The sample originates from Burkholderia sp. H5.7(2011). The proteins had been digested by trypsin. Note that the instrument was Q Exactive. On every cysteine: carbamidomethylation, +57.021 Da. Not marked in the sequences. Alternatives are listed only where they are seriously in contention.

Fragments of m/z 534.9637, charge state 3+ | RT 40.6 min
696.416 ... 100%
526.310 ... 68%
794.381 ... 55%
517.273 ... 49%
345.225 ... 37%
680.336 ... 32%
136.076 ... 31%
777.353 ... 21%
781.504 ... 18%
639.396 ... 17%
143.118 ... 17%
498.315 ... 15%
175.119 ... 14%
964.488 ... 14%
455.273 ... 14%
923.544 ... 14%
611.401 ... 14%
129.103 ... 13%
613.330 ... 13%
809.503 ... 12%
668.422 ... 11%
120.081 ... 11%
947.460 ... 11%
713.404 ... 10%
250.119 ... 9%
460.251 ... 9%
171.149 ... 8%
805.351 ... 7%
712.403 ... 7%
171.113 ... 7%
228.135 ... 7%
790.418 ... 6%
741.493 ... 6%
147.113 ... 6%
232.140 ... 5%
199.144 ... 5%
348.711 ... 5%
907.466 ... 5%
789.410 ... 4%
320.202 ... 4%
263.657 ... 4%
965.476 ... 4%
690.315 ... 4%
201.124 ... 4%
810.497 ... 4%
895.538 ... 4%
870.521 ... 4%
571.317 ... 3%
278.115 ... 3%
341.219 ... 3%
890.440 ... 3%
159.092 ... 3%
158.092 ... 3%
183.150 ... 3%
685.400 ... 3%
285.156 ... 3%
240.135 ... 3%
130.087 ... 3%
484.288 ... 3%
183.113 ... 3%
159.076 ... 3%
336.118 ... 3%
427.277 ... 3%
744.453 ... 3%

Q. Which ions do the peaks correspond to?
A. 175.119 (y1 +R) | 232.140 (y2 +G) | 345.225 (y3 +L) | 460.251 (y4 +D) | 517.273 (y5 +G) | 680.336 (y6 +Y) | 794.381 (y7 +N) | 907.466 (y8 +I) | 964.488 (y9 +G) | 455.273 (b5) | 526.310 (b6 +A) | 263.657 (b6^2) | 639.396 (b7 +L) | 320.202 (b7^2) | 696.416 (b8 +G) | 348.711 (b8^2) | 809.503 (b9 +I) | 923.544 (b10 +N) | 158.092 (y1-NH3) | 777.353 (y7-NH3) | 890.440 (y8-NH3) | 947.460 (y9-NH3) | 427.277 (a5) | 498.315 (a6) | 611.401 (a7) | 668.422 (a8) | 781.504 (a9) | 143.118 (int. GI-CO) | 171.113 (int. GI) | 228.135 (int. IN) | 250.119 (int. NY-CO) | 278.115 (int. NY) | 285.156 (int. GIN) | 336.118 (int. YGD) | 136.076 (immonium Y)

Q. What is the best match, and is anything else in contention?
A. RGGIAALGINYGDLGR
Confidence: near certain
Alternative assignments: none
Probably mixed in: RVEVEVVGTQEVQK/3 at m/z 533.96, with 147.113 (y1) | 484.288 (b4) | 613.330 (b5) | 712.403 (b6) | 789.410 (y7)